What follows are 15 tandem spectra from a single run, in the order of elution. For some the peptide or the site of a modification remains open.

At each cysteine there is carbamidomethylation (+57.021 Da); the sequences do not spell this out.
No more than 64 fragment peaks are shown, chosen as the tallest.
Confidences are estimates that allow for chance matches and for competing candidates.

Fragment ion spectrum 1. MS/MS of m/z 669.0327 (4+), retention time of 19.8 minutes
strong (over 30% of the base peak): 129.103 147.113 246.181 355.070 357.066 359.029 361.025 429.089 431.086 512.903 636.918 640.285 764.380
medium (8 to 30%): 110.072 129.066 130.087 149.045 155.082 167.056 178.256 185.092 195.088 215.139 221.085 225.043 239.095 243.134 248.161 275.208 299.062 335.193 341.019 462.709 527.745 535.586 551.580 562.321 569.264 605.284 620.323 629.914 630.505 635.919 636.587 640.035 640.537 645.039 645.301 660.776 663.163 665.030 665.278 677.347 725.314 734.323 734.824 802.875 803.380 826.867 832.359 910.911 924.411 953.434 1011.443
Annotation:
147.113: y1
248.161: y2
335.193: y3
562.321: y6
677.347: y7
764.380: y8
924.411: y9
462.709: y9²⁺
1011.443: y10
195.088: b2
803.380: b8
527.745: b10²⁺
129.103: y1-H2O
130.087: y1-NH3
569.264: b11-H2O²⁺
734.323: b15-H3PO4²⁺
110.072: imm(H)
734.824: b15-H3PO4²⁺ 13C
Best hit: HGPSSSHIHNTGADS(+79.97)PSCSN(+0.98)GVASTK
Estimated probability: 90%
Modified residues: phosphorylation on S15 and deamidation on N20; Monoisotopic mass: 2672.0922 Da; Precursor mass error: +3.5 ppm; Intensity explained: 24%; Organism: Mus musculus

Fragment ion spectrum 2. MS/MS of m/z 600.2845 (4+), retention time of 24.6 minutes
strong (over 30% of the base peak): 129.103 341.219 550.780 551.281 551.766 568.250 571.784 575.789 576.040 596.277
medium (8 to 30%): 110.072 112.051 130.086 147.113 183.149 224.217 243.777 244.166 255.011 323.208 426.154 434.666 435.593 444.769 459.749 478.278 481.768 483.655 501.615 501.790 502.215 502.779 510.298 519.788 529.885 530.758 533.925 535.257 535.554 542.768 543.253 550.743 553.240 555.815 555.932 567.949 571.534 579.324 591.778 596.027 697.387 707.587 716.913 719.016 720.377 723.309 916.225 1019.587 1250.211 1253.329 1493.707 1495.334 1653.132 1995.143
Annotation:
147.113: y1
697.387: y6
1019.587: y9
510.298: y9²⁺
716.913: y13²⁺
478.278: y13³⁺
502.215: b4
483.655: b7²⁺
129.103: y1-H2O
130.086: y1-NH3
501.790: y9-NH3²⁺
434.666: b7-H3PO4²⁺
575.789: parent-H3PO4⁴⁺
596.027: parent-NH3⁴⁺
110.072: imm(H)
Best hit: KEEDCHS(+79.97)PTSKPPKPDQPLK
Estimated probability: 85%
Not ruled out: another sequence or form (15%)
Modified residues: phosphorylation on S7; Monoisotopic mass: 2397.1036 Da; Precursor mass error: +2.2 ppm; Intensity explained: 24%; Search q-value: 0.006; Organism: Mus musculus

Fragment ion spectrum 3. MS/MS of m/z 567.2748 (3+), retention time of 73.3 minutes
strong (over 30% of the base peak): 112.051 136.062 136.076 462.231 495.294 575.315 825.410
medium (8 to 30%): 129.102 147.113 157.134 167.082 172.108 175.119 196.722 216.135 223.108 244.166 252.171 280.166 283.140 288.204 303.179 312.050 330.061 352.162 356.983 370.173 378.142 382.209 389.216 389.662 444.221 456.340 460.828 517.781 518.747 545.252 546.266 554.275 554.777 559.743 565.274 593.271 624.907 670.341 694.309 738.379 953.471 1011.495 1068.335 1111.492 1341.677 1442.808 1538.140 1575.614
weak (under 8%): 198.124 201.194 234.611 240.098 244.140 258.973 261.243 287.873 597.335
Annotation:
175.119: y1
462.231: y4
575.315: y5
738.379: y6
825.410: y7
953.471: y8
554.275: y10²⁺
216.135: b2
593.271: b5
444.221: y4-H2O
223.108: y4-NH3²⁺
198.124: b2-H2O
382.209: b4-H3PO4
495.294: b5-H3PO4
389.216: b8-H3PO4²⁺
565.274: a5
283.140: internal-PGQ
370.173: internal-PGQS
378.142: internal-S(+79.97)PI
136.076: imm(Y)
554.777: y10²⁺ 13C
Best hit: SKS(+79.97)PIPGQSYLGTER
Estimated probability: 95%
Not ruled out: S(+79.97)KSPIPGQSYLGTER (5%)
The site of the modification is ambiguous.
Modified residues: phosphorylation on S3; Monoisotopic mass: 1698.7978 Da; Precursor mass error: +2.8 ppm; Intensity explained: 51%; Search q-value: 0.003; Organism: Mus musculus

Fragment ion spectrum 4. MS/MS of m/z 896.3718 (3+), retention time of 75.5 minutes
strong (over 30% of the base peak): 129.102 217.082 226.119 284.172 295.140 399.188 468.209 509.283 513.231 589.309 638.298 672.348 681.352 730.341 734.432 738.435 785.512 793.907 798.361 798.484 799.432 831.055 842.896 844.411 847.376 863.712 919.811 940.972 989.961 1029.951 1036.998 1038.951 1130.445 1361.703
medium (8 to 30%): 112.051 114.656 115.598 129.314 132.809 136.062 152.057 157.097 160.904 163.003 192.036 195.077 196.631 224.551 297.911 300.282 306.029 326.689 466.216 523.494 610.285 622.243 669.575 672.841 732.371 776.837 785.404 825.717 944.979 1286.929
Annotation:
284.172: y2
509.283: y4
734.432: y6
638.298: y10²⁺
730.341: y12²⁺
842.896: y14²⁺
1038.951: y17²⁺
217.082: b2
129.102: y1-H2O
589.309: y10-H3PO4²⁺
1361.703: y12-H3PO4
681.352: y12-H3PO4²⁺
793.907: y14-H3PO4²⁺
989.961: y17-H3PO4²⁺
1029.951: y17-H2O²⁺
399.188: b4-H3PO4
513.231: b5-H3PO4
610.285: b6-H3PO4
1130.445: b10-H3PO4
863.712: parent-H3PO4³⁺
226.119: internal-PQ
Best hit: DTLS(+79.97)NPQS(+79.97)PQPSPYNS(+79.97)PKPQHK
Estimated probability: 85%
Not ruled out: another sequence or form (15%)
Modified residues: phosphorylation on S4, phosphorylation on S8 and phosphorylation on S16; Monoisotopic mass: 2686.0867 Da; Precursor mass error: +2.6 ppm; Intensity explained: 45%; Organism: Mus musculus

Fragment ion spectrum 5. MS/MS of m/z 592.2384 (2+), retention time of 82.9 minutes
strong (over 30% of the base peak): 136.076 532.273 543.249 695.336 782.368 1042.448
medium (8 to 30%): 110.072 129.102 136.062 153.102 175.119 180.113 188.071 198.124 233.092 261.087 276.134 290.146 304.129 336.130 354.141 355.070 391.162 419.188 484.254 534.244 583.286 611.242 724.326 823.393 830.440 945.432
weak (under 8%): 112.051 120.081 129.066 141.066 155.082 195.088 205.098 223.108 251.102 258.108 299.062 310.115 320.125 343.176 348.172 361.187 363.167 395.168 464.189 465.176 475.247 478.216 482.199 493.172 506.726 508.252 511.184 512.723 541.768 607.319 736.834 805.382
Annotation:
175.119: y1
290.146: y2
419.188: y3
532.273: y4
695.336: y5
348.172: y5²⁺
782.368: y6
945.432: y7
141.066: b2-H3PO4
304.129: b3-H3PO4
391.162: b4-H3PO4
543.249: parent-H3PO4²⁺
136.076: imm(Y)
Best hit: AS(+79.97)YSYLEDR
Estimated probability: 99%
Modified residues: phosphorylation on S2; Monoisotopic mass: 1182.4594 Da; Precursor mass error: +2.4 ppm; Intensity explained: 40%; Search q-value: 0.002; Organism: Mus musculus

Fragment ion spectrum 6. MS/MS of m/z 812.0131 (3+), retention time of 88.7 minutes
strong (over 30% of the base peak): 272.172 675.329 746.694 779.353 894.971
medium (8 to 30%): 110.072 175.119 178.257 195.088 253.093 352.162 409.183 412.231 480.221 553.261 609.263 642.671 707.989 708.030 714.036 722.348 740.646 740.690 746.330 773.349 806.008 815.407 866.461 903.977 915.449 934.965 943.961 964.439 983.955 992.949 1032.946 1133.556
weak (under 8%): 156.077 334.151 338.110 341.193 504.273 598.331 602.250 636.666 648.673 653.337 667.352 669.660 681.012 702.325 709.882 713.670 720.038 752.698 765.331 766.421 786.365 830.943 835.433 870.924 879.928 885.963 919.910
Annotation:
175.119: y1
272.172: y2
602.250: y10²⁺
740.646: y19³⁺
352.162: b3
409.183: b4
480.221: b5
609.263: b6
722.348: b7
835.433: b8
786.365: b14²⁺
341.193: y3-H3PO4
412.231: y4-H3PO4
598.331: y6-H3PO4
765.331: y7-H3PO4
553.261: y10-H3PO4²⁺
964.439: y17-H3PO4²⁺
992.949: y18-H3PO4²⁺
334.151: b3-H2O
1133.556: b11-H3PO4
1032.946: b19-H3PO4²⁺
779.353: parent-H3PO4³⁺
806.008: parent-H2O³⁺
195.088: internal-HG
253.093: internal-DH
338.110: internal-VAS(+79.97)
110.072: imm(H)
Best hit: VDHGAEIITQS(+79.97)PSRS(+79.97)SVAS(+79.97)PR
Estimated probability: 70%
Not ruled out: VDHGAEIITQS(+79.97)PSRSS(+79.97)VAS(+79.97)PR (10%); VDHGAEIITQS(+79.97)PS(+79.97)RSSVAS(+79.97)PR (10%)
The site of the modification is ambiguous.
Organism: Mus musculus

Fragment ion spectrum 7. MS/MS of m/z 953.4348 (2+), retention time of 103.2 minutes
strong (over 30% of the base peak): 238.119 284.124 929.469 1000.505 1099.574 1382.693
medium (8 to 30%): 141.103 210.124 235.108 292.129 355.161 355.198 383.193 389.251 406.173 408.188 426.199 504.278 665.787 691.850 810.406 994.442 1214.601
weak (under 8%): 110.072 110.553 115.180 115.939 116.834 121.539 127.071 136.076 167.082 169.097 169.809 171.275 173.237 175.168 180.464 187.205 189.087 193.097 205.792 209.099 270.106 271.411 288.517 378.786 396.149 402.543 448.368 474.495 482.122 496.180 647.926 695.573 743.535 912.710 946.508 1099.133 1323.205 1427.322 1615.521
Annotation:
389.251: y3
504.278: y4
929.469: y8
1000.505: y9
1099.574: y10
1214.601: y11
1382.693: y13
691.850: y13²⁺
189.087: b2
810.406: y16-H3PO4²⁺
355.161: b4-H3PO4
426.199: b5-H3PO4
141.103: internal-PA-CO
169.097: internal-PA
284.124: internal-PAD
383.193: internal-PADV
Best hit: STS(+79.97)PAPADVAPAQEDLRT
Estimated probability: 99%
Modified residues: phosphorylation on S3; Monoisotopic mass: 1904.8517 Da; Precursor mass error: +1.8 ppm; Intensity explained: 58%; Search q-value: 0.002; Organism: Mus musculus

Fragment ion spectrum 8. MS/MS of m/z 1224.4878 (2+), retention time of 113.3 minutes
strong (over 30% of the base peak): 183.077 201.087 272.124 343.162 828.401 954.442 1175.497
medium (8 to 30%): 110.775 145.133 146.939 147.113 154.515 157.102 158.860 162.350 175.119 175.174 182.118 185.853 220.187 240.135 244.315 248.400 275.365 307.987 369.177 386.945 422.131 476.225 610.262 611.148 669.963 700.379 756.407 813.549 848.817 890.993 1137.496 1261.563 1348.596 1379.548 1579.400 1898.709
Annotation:
175.119: y1
476.225: y3
828.401: y7
201.087: b2
272.124: b3
954.442: y9-H3PO4
1261.563: y12-H3PO4
1348.596: y13-H3PO4
183.077: b2-H2O
Best hit: AEAENNSGVESSGYGS(+79.97)PGPTWDR as its M+1 isotope
Estimated probability: 60%
Not ruled out: another sequence or form (40%)

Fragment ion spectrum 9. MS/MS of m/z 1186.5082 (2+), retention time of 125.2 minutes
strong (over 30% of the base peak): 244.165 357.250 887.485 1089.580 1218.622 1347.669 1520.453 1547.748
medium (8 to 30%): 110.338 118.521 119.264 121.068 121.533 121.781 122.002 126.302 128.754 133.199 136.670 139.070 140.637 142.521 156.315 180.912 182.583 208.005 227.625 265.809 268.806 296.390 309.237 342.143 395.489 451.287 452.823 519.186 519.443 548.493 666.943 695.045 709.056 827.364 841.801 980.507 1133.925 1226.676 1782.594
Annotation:
244.165: y2
357.250: y3
887.485: y9
1089.580: y11
1218.622: y12
1347.669: y13
1547.748: y15
Best hit: ADNCS(+79.97)PVAEEETTGSAESVLPK as its M+1 isotope
Estimated probability: 90%
Modified residues: phosphorylation on S5; Monoisotopic mass: 2369.9934 Da; Intensity explained: 29%; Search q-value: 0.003; Organism: Mus musculus

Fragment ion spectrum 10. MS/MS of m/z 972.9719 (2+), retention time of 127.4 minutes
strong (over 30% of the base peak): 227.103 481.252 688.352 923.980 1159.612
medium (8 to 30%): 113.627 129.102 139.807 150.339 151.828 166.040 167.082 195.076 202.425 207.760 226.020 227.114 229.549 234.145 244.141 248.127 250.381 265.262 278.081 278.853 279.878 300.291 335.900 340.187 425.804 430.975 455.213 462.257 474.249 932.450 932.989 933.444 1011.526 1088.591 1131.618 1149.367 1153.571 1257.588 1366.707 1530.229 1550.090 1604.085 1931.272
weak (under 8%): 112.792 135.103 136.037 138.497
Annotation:
234.145: y2
462.257: y4
688.352: y6
1366.707: y12
244.141: b2
1257.588: b11
129.102: y1-H2O
227.114: b2-NH3
481.252: b5-H3PO4
933.444: b9-H3PO4
1159.612: b11-H3PO4
923.980: parent-H3PO4²⁺
227.103: internal-PE
340.187: internal-PEL
455.213: internal-PELD
Best hit: SRPAS(+79.97)PEPELLPELDSK
Estimated probability: 90%
Modified residues: phosphorylation on S5; Monoisotopic mass: 1943.9241 Da; Precursor mass error: +2.6 ppm; Intensity explained: 51%; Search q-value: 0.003; Organism: Mus musculus

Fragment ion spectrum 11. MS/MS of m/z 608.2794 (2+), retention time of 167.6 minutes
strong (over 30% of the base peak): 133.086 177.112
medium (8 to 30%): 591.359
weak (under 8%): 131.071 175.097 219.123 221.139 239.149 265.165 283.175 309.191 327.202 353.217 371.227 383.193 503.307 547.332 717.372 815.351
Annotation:
815.351: y6
717.372: y6-H3PO4
383.193: b4-H2O
Best hit: EGITPWAS(+79.97)FK
Estimated probability: 35%
Not ruled out: EGIT(+79.97)PWASFK (20%); another sequence or form (45%)
The site of the modification is ambiguous.

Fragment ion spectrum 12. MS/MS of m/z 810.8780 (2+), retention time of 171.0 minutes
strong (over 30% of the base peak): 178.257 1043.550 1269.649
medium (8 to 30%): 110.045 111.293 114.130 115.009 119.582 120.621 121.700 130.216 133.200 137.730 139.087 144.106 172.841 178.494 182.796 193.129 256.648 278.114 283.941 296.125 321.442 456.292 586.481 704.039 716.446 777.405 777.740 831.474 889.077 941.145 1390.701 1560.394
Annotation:
456.292: y4
716.446: y6
831.474: y7
1043.550: y9
1269.649: y11
Best hit: PSS(+79.97)PEPDDLFLPAR
Estimated probability: 55%
Not ruled out: PS(+79.97)SPEPDDLFLPAR (20%); another sequence or form (25%)
The site of the modification is ambiguous.

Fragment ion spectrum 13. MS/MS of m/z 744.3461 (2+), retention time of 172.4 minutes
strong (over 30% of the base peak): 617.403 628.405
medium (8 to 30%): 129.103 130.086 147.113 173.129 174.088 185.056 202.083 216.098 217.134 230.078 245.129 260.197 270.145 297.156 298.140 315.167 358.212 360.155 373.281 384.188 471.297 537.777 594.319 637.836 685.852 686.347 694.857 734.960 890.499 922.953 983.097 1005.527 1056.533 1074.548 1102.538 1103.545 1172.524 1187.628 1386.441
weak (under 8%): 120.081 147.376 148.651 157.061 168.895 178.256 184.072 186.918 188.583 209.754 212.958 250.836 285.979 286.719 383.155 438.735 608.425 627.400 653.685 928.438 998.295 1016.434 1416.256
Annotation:
147.113: y1
260.197: y2
373.281: y3
617.403: y5
890.499: y8
1005.527: y9
1172.524: y10
202.083: b2
315.167: b3
129.103: y1-H2O
130.086: y1-NH3
1074.548: y10-H3PO4
537.777: y10-H3PO4²⁺
1187.628: y11-H3PO4
594.319: y11-H3PO4²⁺
637.836: y12-H3PO4²⁺
184.072: b2-H2O
185.056: b2-NH3
297.156: b3-H2O
298.140: b3-NH3
384.188: b4-H3PO4
1016.434: b10-H3PO4
174.088: a2
694.857: parent-H3PO4²⁺
217.134: internal-PF-CO
245.129: internal-PF
358.212: internal-PFL
360.155: internal-DPF
471.297: internal-PFLI
120.081: imm(F)
Best hit: NSLS(+79.97)DSADPFLIK as its M+1 isotope
Estimated probability: 98%
Modified residues: phosphorylation on S4; Monoisotopic mass: 1485.6752 Da; Intensity explained: 62%; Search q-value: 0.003; Organism: Mus musculus

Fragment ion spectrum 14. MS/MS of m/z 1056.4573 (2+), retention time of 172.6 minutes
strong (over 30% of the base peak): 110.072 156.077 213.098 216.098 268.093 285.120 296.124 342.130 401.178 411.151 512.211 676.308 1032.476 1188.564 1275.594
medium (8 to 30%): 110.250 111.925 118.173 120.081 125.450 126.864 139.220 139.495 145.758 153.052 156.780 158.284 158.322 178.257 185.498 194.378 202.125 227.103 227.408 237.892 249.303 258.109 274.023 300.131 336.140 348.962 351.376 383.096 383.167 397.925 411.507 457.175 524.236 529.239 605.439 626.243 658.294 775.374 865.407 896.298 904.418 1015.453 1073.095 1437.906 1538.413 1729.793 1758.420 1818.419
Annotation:
156.077: y1
213.098: y2
300.131: y3
401.178: y4
529.239: y5
676.308: y6
775.374: y7
904.418: y8
1032.476: y9
1188.564: y11
1275.594: y12
1729.793: y16
865.407: y16²⁺
216.098: b2
383.096: b3
383.167: y4-H2O
512.211: y5-NH3
658.294: y6-H2O
1015.453: y9-NH3
285.120: b3-H3PO4
626.243: b6-H3PO4
227.103: internal-PE
258.109: internal-QE
342.130: internal-PED
110.072: imm(H)
120.081: imm(F)
Best hit: SQS(+79.97)PEDLSGVQEVFQTSGH
Estimated probability: 90%
Modified residues: phosphorylation on S3; Monoisotopic mass: 2110.8845 Da; Precursor mass error: +7.4 ppm; Intensity explained: 59%; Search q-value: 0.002; Organism: Mus musculus

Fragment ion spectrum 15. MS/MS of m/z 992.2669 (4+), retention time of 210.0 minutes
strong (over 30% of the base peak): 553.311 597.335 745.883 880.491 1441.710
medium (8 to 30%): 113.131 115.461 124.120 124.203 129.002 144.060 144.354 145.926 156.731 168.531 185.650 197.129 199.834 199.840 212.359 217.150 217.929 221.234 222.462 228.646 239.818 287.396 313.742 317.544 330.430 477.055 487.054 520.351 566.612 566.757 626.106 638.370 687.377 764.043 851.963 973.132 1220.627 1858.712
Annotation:
553.311: y5
566.757: y10²⁺
1441.710: y13
597.335: b5
880.491: b8
1220.627: b11
745.883: b14²⁺
851.963: b16²⁺
520.351: internal-PVIPL
Best hit: TEPLRPSVPQN(+0.98)GNVLVQPVAAENIPVIPLS(+79.97)DSPPPSR
Estimated probability: 55%
Not ruled out: another sequence or form (45%)

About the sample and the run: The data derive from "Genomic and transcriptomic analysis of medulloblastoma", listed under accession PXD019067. Material from Mus musculus was analysed. Recorded for this sample: material: cerebellar neural progenitor cells (primary culture); extract: phosphopeptides. Digestion enzyme: trypsin. Run on LTQ Orbitrap Elite.